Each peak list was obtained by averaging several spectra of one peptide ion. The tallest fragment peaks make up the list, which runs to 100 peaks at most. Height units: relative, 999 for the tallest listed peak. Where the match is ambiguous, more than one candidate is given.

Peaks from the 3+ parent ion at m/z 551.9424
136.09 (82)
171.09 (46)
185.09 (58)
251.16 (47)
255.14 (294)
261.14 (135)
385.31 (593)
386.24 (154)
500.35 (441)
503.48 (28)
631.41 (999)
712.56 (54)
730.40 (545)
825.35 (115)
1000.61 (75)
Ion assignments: [(385.31, "y3 +IPR"), (500.35, "y4 +D"), (631.41, "y5 +M"), (730.40, "y6 +V"), (1000.61, "y9 +GNV"), (261.14, "b2 +FL"), (825.35, "b7"), (255.14, "y2-NH3"), (712.56, "y6-H2O"), (503.48, "b9-H2O 2+"), (386.24, "y3 isotope")]
Candidate: FLDMFGNVVMDIPR, probability 99%
Mods: none | Elemental formula: C75H116N18O20S2 | Explained intensity: 94% | Protein: Pyruvate, phosphate dikinase 1, chloroplastic (PPDK1, P11155) | Stretches of unproven order: F1-L2, D3-F5, G6-N7, I12-R14

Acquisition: The sample under study is from Zea mays. Fragmented using HCD. MS2 resolution: low (0.5 m/z tolerance).